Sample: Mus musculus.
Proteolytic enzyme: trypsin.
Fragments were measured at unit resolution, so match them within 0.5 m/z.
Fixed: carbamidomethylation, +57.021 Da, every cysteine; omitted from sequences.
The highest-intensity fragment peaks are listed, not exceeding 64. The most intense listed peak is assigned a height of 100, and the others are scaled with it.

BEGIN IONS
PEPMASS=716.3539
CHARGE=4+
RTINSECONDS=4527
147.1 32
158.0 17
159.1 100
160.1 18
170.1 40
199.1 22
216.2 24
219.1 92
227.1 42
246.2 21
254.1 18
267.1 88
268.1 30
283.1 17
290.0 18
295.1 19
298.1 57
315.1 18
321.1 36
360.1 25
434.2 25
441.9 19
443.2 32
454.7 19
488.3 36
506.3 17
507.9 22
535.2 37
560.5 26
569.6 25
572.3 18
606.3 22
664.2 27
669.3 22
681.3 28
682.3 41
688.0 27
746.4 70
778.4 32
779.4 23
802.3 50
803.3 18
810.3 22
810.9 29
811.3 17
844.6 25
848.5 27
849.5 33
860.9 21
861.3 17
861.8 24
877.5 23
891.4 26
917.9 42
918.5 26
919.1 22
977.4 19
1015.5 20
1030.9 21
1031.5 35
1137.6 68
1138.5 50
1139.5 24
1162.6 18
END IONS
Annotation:
y1	147.1
y2	246.2
y5	535.2
y7	778.4
y8	877.5
y9 2+	507.9
y12 2+	681.3
y12 3+	454.7
y14 2+	810.9
y15 2+	860.9
y16 2+	917.9
y18 2+	1030.9
b2	315.1
b2 2+	158.0
b3	443.2
b6	802.3
b2-NH3	298.1
b5-H2O	669.3
immonium W	159.1
b6 M+1	803.3
Putative IDs:
  WKKPFDPENTEEAEFHVDKSTTVK [99%]
Modified residues: none; Calculated monoisotopic mass: 2861.3872 Da; Precursor neutral mass: 2861.386 Da; Order not fixed by the main ion series: W1-K2, P4-D6, P7-E8, A13-F15, D18-K19, S20-T22